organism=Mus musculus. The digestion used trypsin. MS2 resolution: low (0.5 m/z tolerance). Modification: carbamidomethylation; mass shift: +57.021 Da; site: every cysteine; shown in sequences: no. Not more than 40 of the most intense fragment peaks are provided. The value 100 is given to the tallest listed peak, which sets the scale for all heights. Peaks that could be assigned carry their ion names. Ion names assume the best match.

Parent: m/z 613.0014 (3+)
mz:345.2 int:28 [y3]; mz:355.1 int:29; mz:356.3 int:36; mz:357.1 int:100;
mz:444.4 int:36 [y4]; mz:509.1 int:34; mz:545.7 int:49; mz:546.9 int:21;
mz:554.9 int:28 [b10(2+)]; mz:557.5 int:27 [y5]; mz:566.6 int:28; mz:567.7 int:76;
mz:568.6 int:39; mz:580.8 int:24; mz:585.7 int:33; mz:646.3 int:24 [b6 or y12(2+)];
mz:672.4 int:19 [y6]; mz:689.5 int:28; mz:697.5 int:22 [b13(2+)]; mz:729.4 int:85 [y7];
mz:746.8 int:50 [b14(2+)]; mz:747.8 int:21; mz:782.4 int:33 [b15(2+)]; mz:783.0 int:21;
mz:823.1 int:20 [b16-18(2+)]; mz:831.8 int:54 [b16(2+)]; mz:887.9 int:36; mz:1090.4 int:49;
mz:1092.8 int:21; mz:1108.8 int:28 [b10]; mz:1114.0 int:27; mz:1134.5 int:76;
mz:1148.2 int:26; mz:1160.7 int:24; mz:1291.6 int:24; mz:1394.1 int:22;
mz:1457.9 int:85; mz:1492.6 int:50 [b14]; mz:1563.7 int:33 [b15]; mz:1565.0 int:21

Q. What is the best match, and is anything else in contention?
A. DGKM[+15.9949]VVTLTFGDIVAVR (0.99)